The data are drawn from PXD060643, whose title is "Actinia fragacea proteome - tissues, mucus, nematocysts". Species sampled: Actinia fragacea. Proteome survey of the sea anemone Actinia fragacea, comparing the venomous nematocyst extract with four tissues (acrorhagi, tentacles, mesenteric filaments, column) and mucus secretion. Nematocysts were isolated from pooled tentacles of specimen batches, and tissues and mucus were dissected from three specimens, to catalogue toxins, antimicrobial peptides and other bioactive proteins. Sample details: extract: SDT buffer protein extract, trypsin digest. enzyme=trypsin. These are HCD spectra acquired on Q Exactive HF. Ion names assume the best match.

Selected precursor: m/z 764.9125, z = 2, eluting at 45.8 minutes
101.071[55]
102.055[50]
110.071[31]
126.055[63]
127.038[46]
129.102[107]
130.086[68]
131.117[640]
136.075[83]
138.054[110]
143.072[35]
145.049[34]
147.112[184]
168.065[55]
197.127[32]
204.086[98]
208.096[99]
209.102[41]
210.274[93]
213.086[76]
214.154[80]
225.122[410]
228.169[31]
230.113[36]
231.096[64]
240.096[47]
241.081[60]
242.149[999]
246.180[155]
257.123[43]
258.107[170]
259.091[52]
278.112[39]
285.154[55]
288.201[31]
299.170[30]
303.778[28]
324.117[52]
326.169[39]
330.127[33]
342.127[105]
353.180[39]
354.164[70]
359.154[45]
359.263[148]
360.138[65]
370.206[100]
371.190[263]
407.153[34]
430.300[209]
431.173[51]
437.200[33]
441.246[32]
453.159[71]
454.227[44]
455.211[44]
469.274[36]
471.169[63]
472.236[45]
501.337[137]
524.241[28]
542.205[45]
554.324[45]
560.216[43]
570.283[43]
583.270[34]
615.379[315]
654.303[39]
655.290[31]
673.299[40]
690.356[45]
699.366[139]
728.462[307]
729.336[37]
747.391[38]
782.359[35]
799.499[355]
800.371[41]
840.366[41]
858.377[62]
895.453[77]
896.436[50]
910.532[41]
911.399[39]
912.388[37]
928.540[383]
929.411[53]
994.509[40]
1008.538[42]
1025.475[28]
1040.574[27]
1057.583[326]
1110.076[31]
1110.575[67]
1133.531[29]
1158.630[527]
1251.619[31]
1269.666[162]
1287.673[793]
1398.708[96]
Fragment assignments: 147.112: y1, 246.180: y2, 359.263: y3, 430.300: y4, 501.337: y5, 615.379: y6, 728.462: y7, 799.499: y8, 928.540: y9, 1057.583: y10, 1158.630: y11, 1287.673: y12, 242.149: b2, 371.190: b3, 472.236: b4, 129.102: y1-H2O, 130.086: y1-NH3, 228.169: y2-H2O, 910.532: y9-H2O, 1269.666: y12-H2O, 1398.708: y13-NH3, 699.366: y13-H2O(2+), 225.122: b2-NH3, 353.180: b3-H2O, 354.164: b3-NH3, 454.227: b4-H2O, 455.211: b4-NH3, 583.270: b5-H2O, 896.436: b8-H2O, 214.154: a2, 213.086: internal ET-H2O, 230.113: internal QE-CO, 231.096: internal ET, 240.096: internal QE-H2O, 241.081: internal EE-H2O, 257.123: internal NAA, 258.107: internal QE, 259.091: internal EE, 299.170: internal ALN, 330.127: internal EEA, 342.127: internal ETE-H2O, 359.154: internal QET, 360.138: internal ETE, 370.206: internal ALNA, 431.173: internal TEEA, 101.071: Q immonium, 102.055: E immonium
Assignment: LQETEEALNAALVK - firm
Calculated monoisotopic mass: 1527.8144 Da
Intensity explained: 71%
Backbone bonds with an ion: 12 of 13
From protein: Myosin heavy chain, striated muscle-like isoform X1 (LOC116299520, A0A6P8IE54)